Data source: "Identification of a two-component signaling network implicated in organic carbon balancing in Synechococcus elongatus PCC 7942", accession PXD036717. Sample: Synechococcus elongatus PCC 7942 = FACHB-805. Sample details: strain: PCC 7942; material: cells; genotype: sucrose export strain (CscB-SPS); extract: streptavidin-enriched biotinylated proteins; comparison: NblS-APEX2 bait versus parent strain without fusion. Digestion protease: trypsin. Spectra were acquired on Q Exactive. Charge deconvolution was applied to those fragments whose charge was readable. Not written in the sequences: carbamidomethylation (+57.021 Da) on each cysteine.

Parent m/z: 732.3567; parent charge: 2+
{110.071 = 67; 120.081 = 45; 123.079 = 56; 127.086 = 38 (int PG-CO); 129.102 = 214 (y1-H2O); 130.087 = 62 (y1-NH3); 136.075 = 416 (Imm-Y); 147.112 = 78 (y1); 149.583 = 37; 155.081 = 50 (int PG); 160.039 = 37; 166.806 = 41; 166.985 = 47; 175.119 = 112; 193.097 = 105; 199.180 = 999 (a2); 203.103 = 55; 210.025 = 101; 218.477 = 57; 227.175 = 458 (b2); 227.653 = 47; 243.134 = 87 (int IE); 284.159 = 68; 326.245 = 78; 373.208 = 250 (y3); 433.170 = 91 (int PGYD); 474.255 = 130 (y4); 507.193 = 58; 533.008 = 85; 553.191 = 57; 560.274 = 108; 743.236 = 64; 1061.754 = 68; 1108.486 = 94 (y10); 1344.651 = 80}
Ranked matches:
#1 LIEPGYDAMTPEK	90%
Elemental formula: C65H102N14O22S
Calculated monoisotopic mass: 1462.7014 Da
Explained intensity: 67%
Bond coverage: 5 of 12
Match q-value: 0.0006